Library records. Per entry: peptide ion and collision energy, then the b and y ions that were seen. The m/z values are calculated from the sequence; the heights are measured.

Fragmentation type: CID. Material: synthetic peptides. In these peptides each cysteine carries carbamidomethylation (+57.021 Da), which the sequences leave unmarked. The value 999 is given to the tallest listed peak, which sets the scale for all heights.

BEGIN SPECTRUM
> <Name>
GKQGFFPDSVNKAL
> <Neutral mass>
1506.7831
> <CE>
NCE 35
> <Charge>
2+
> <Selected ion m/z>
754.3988
#peak_mz | rel. int. | ion
314.182 | 45 | b3
331.234 | 32 | y3
371.204 | 20 | b4
381.700 | 12 | b7^2
422.232 | 5 | y8^2
439.214 | 1 | b8^2
445.277 | 46 | y4
518.272 | 115 | b5
532.264 | 4 | b10^2
544.345 | 22 | y5
569.301 | 7 | y10^2
589.285 | 14 | b11^2
597.811 | 9 | y11^2
631.377 | 276 | y6
653.333 | 142 | b12^2
661.841 | 73 | y12^2
665.341 | 349 | b6
688.852 | 999 | b13^2
725.888 | 21 | y13^2
746.404 | 16 | y7
762.393 | 18 | b7
843.457 | 525 | y8
877.420 | 284 | b8
964.452 | 30 | b9
990.525 | 251 | y9
1063.521 | 189 | b10
1137.594 | 42 | y10
1177.564 | 154 | b11
1194.615 | 171 | y11
1305.659 | 76 | b12
1322.674 | 40 | y12
1376.696 | 1 | b13
END SPECTRUM

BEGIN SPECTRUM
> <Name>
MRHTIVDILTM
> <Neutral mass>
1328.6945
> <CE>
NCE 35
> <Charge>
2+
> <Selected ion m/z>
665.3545
#peak_mz | rel. int. | ion
251.106 | 332 | y2
288.149 | 49 | b2
364.190 | 119 | y3
425.208 | 30 | b3
477.274 | 79 | y4
540.305 | 160 | b9^2
592.301 | 999 | y5
599.834 | 104 | y10^2
639.340 | 303 | b5
691.370 | 73 | y6
738.408 | 237 | b6
804.454 | 6 | y7
853.435 | 134 | b7
905.501 | 4 | y8
966.519 | 175 | b8
1042.560 | 20 | y9
1079.603 | 155 | b9
1180.651 | 4 | b10
END SPECTRUM

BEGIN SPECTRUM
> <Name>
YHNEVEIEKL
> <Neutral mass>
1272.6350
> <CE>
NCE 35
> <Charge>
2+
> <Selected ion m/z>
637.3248
#peak_mz | rel. int. | ion
260.197 | 163 | y2
301.130 | 779 | b2
316.187 | 1 | y5^2
322.145 | 1 | b5^2
386.667 | 4 | b6^2
389.239 | 105 | y3
415.172 | 89 | b3
430.242 | 3 | y7^2
443.209 | 12 | b7^2
487.264 | 3 | y8^2
502.324 | 168 | y4
507.730 | 6 | b8^2
544.215 | 121 | b4
555.793 | 583 | y9^2
571.777 | 67 | b9^2
631.366 | 9 | y5
643.283 | 80 | b5
730.435 | 144 | y6
772.326 | 278 | b6
859.477 | 146 | y7
885.410 | 328 | b7
973.520 | 999 | y8
1014.453 | 656 | b8
1110.579 | 8 | y9
1142.548 | 25 | b9
END SPECTRUM

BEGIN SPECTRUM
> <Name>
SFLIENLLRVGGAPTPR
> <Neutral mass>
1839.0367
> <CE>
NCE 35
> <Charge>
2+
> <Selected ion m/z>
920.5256
#peak_mz | rel. int. | ion
272.172 | 44 | y2
348.192 | 151 | b3
373.219 | 11 | y3
455.764 | 57 | y9^2
461.276 | 46 | b4
470.272 | 180 | y4
512.307 | 33 | y10^2
541.309 | 102 | y5
543.819 | 14 | b9^2
568.849 | 86 | y11^2
590.318 | 63 | b5
593.353 | 21 | b10^2
598.331 | 134 | y6
621.864 | 20 | b11^2
625.870 | 999 | y12^2
650.375 | 28 | b12^2
655.352 | 602 | y7
690.391 | 64 | y13^2
704.361 | 70 | b6
734.420 | 42 | b14^2
746.933 | 53 | y14^2
754.421 | 659 | y8
803.475 | 144 | y15^2
817.445 | 148 | b7
833.470 | 47 | b16^2
910.522 | 59 | y9
930.529 | 30 | b8
1023.606 | 77 | y10
1086.631 | 400 | b9
1136.690 | 42 | y11
1185.699 | 162 | b10
1242.720 | 121 | b11
1250.733 | 60 | y12
1299.742 | 152 | b12
1370.779 | 549 | b13
1379.775 | 21 | y13
1467.832 | 25 | b14
1492.859 | 12 | y14
1568.880 | 278 | b15
1605.943 | 5 | y15
1665.932 | 47 | b16
END SPECTRUM

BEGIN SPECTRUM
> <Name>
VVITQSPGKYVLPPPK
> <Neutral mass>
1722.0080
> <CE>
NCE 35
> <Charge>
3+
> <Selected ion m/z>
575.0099
#peak_mz | rel. int. | ion
171.113 | 18 | y3^2
199.144 | 38 | b2
219.639 | 2 | y4^2
244.166 | 1 | y2
276.181 | 2 | y5^2
312.228 | 7 | b3
325.715 | 1 | y6^2
341.218 | 4 | y3
407.247 | 3 | y7^2
413.276 | 5 | b4
438.271 | 53 | y4
455.771 | 3 | b9^2
471.295 | 1 | y8^2
537.303 | 13 | b10^2
541.334 | 6 | b5
548.332 | 7 | y10^2
551.355 | 35 | y5
586.837 | 23 | b11^2
591.848 | 18 | y11^2
628.366 | 3 | b6
643.379 | 37 | b12^2
650.424 | 5 | y6
655.877 | 25 | y12^2
691.906 | 2 | b13^2
706.401 | 125 | y13^2
725.419 | 1 | b7
740.432 | 1 | b14^2
762.943 | 999 | y14^2
782.441 | 1 | b8
788.958 | 2 | b15^2
812.477 | 25 | y15^2
813.487 | 8 | y7
910.536 | 2 | b9
1073.599 | 6 | b10
1095.656 | 1 | y10
1172.667 | 4 | b11
1182.688 | 1 | y11
1285.751 | 1 | b12
1310.747 | 1 | y12
END SPECTRUM

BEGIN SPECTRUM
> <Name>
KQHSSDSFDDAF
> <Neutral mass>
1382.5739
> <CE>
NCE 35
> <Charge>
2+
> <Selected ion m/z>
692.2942
#peak_mz | rel. int. | ion
237.123 | 15 | y2
257.161 | 14 | b2
342.159 | 1 | b6^2
352.150 | 8 | y3
394.220 | 42 | b3
459.209 | 14 | b8^2
467.177 | 11 | y4
481.252 | 21 | b4
516.723 | 71 | b9^2
564.217 | 2 | y10^2
568.284 | 15 | b5
574.236 | 322 | b10^2
609.755 | 999 | b11^2
614.246 | 12 | y5
628.247 | 6 | y11^2
683.311 | 262 | b6
701.278 | 5 | y6
770.343 | 31 | b7
816.305 | 3 | y7
903.337 | 14 | y8
917.411 | 56 | b8
990.369 | 27 | y9
1032.438 | 62 | b9
1127.428 | 35 | y10
1147.465 | 35 | b10
1218.502 | 21 | b11
1255.486 | 7 | y11
END SPECTRUM

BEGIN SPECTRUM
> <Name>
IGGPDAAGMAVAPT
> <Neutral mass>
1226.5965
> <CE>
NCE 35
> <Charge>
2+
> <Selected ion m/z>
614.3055
#peak_mz | rel. int. | ion
217.118 | 377 | y2
228.134 | 10 | b3
288.155 | 370 | y3
325.187 | 4 | b4
387.224 | 35 | y4
440.214 | 24 | b5
458.261 | 235 | y5
511.251 | 100 | b6
582.288 | 192 | b7
589.301 | 38 | y6
639.310 | 21 | b8
646.323 | 158 | y7
717.360 | 102 | y8
770.350 | 271 | b9
788.397 | 17 | y9
841.387 | 105 | b10
903.424 | 2 | y10
940.456 | 915 | b11
1000.477 | 4 | y11
1011.493 | 999 | b12
1057.498 | 1 | y12
1108.546 | 10 | b13
END SPECTRUM

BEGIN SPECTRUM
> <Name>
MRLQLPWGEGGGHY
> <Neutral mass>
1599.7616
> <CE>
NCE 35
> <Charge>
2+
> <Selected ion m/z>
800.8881
#peak_mz | rel. int. | ion
288.149 | 30 | b2
319.140 | 89 | y2
376.162 | 26 | y3
401.233 | 11 | b3
433.183 | 33 | y4
463.257 | 2 | b7^2
480.204 | 4 | y9^2
490.204 | 186 | y5
529.292 | 175 | b4
556.289 | 13 | b9^2
613.311 | 18 | b11^2
619.247 | 98 | y6
641.822 | 62 | b12^2
642.376 | 896 | b5
657.317 | 9 | y12^2
676.269 | 238 | y7
710.351 | 929 | b13^2
735.368 | 71 | y13^2
739.428 | 97 | b6
862.348 | 79 | y8
925.508 | 258 | b7
959.401 | 999 | y9
982.529 | 104 | b8
1072.485 | 147 | y10
1111.572 | 384 | b9
1168.593 | 87 | b10
1200.543 | 10 | y11
1225.615 | 118 | b11
1282.636 | 287 | b12
1313.627 | 69 | y12
1419.695 | 2 | b13
END SPECTRUM

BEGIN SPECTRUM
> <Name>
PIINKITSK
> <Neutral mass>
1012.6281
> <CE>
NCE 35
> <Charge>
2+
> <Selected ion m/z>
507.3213
#peak_mz | rel. int. | ion
147.113 | 10 | y1
211.144 | 265 | b2
224.642 | 3 | y4^2
234.145 | 36 | y2
283.687 | 3 | b5^2
288.689 | 2 | y5^2
324.228 | 51 | b3
335.193 | 92 | y3
340.229 | 3 | b6^2
345.711 | 8 | y6^2
390.753 | 7 | b7^2
402.253 | 93 | y7^2
434.269 | 10 | b8^2
438.271 | 45 | b4
448.277 | 98 | y4
458.795 | 159 | y8^2
566.366 | 57 | b5
576.372 | 77 | y5
679.450 | 73 | b6
690.414 | 319 | y6
780.498 | 67 | b7
803.499 | 999 | y7
867.530 | 57 | b8
916.583 | 75 | y8
END SPECTRUM

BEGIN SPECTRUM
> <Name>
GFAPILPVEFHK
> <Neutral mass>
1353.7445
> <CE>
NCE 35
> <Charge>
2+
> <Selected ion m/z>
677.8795
#peak_mz | rel. int. | ion
205.097 | 11 | b2
276.134 | 24 | b3
284.172 | 6 | y2
373.187 | 9 | b4
378.706 | 3 | y6^2
431.240 | 14 | y3
435.248 | 17 | y7^2
486.271 | 27 | b5
491.790 | 4 | y8^2
540.316 | 999 | y9^2
560.283 | 12 | y4
575.835 | 300 | y10^2
599.355 | 155 | b6
604.827 | 1 | b11^2
649.369 | 10 | y11^2
659.351 | 8 | y5
696.408 | 2 | b7
756.404 | 380 | y6
795.476 | 7 | b8
869.488 | 136 | y7
924.519 | 15 | b9
982.572 | 29 | y8
1071.587 | 14 | b10
1079.625 | 170 | y9
1150.662 | 9 | y10
1208.646 | 19 | b11
END SPECTRUM

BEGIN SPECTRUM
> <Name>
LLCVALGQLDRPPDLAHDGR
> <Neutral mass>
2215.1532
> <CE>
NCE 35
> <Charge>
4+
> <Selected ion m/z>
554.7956
#peak_mz | rel. int. | ion
174.087 | 1 | y3^2
175.119 | 11 | y1
223.454 | 4 | y6^3
227.175 | 201 | b2
232.140 | 114 | y2
242.617 | 43 | y4^2
278.135 | 16 | y5^2
294.147 | 16 | y8^3
326.498 | 13 | y9^3
334.677 | 106 | y6^2
347.167 | 21 | y3
378.532 | 46 | y10^3
387.206 | 209 | b3
392.191 | 12 | y7^2
416.874 | 47 | y11^3
440.717 | 34 | y8^2
454.569 | 62 | y12^3
484.226 | 46 | y4
486.274 | 99 | b4
489.244 | 85 | y9^2
497.255 | 118 | y13^3
516.262 | 719 | y14^3
567.294 | 83 | y10^2
610.659 | 999 | y17^3
620.348 | 10 | b11^2
624.005 | 14 | b17^3
624.808 | 183 | y11^2
662.347 | 45 | b18^3
668.347 | 50 | y6
670.396 | 111 | b6
681.350 | 253 | y12^2
681.354 | 253 | b19^3
701.697 | 606 | y19^3
717.400 | 62 | b13^2
727.417 | 24 | b7
745.379 | 55 | y13^2
773.890 | 320 | y14^2
774.914 | 112 | b14^2
783.374 | 26 | y7
830.432 | 118 | y15^2
831.456 | 39 | b15^2
855.476 | 14 | b8
865.950 | 198 | y16^2
866.974 | 102 | b16^2
880.427 | 44 | y8
915.484 | 1 | y17^2
935.504 | 2 | b17^2
968.560 | 12 | b9
977.480 | 16 | y9
995.500 | 9 | y18^2
1052.042 | 4 | y19^2
1083.587 | 5 | b10
1133.581 | 1 | y10
1239.688 | 5 | b11
END SPECTRUM

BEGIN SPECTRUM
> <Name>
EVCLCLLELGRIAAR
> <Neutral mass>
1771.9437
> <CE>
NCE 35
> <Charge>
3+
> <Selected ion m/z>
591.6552
#peak_mz | rel. int. | ion
175.119 | 2 | y1
229.118 | 17 | b2
246.156 | 11 | y2
293.693 | 28 | y5^2
317.193 | 29 | y3
322.204 | 112 | y6^2
378.746 | 85 | y7^2
389.149 | 9 | b3
430.277 | 39 | y4
443.267 | 404 | y8^2
499.809 | 313 | y9^2
502.233 | 12 | b4
556.351 | 201 | y10^2
586.378 | 5 | y5
636.366 | 999 | y11^2
643.400 | 4 | y6
662.264 | 1 | b5
672.344 | 5 | b11^2
692.908 | 522 | y12^2
756.484 | 5 | y7
764.405 | 6 | b13^2
772.924 | 372 | y13^2
799.923 | 3 | b14^2
822.458 | 4 | y14^2
885.526 | 1 | y8
888.432 | 5 | b7
1017.474 | 3 | b8
1130.558 | 2 | b9
END SPECTRUM